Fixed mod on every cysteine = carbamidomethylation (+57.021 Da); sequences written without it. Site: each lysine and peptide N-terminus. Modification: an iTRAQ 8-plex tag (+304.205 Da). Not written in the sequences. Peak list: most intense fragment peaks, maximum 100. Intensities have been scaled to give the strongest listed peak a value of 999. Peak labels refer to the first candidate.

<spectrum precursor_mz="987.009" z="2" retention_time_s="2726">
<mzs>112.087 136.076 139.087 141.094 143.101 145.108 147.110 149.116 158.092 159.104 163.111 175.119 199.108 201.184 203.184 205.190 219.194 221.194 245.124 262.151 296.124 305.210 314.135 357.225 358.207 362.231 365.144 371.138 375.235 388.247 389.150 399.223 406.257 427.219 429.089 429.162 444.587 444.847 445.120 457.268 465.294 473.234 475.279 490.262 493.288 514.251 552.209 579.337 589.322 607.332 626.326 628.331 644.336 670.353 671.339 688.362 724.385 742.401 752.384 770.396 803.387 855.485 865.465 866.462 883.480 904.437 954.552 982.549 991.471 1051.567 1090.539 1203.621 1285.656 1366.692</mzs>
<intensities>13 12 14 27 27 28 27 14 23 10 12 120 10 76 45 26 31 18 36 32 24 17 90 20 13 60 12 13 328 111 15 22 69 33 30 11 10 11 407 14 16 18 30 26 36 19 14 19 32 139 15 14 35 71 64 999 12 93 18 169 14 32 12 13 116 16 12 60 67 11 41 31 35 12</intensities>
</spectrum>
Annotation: [(175.119, "y1"), (262.151, "y2"), (375.235, "y3"), (490.262, "y4"), (688.362, "y6"), (803.387, "y7"), (904.437, "y8"), (991.471, "y9"), (1090.539, "y10"), (1203.621, "y11"), (1366.692, "y12"), (406.257, "b1"), (493.288, "b2"), (607.332, "b3"), (770.396, "b4"), (883.480, "b5"), (982.549, "b6"), (1285.656, "b9"), (158.092, "y1-NH3"), (245.124, "y2-NH3"), (357.225, "y3-H2O"), (358.207, "y3-NH3"), (473.234, "y4-NH3"), (670.353, "y6-H2O"), (671.339, "y6-NH3"), (475.279, "b2-H2O"), (589.322, "b3-H2O"), (752.384, "b4-H2O"), (865.465, "b5-H2O"), (866.462, "b5-NH3"), (1051.567, "b7-H2O"), (465.294, "a2"), (579.337, "a3"), (742.401, "a4"), (855.485, "a5"), (954.552, "a6"), (199.108, "int. PT"), (296.124, "int. TDP-H2O"), (314.135, "int. TDP"), (365.144, "int. SNY"), (427.219, "int. PTDL"), (429.162, "int. DPTD"), (514.251, "int. PTDLS"), (112.087, "immonium R-NH3"), (136.076, "immonium Y"), (305.210, "whole tag")]
Call: TSNYLVSTDPTDLSR (99%)
Mods: only the fixed ones
Chemical formula: C77[13C]7H137N22[15N]O31
Cleavages seen: 13 of 14
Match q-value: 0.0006
Measured neutral mass: 1972.003 Da

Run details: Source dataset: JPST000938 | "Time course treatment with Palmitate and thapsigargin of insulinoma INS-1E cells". Species: Rattus rattus. Conditions of this sample: material: INS-1E insulinoma cells; strain: INS-1E. The protease used was trypsin. Data were collected with HCD fragmentation on LTQ Orbitrap Velos.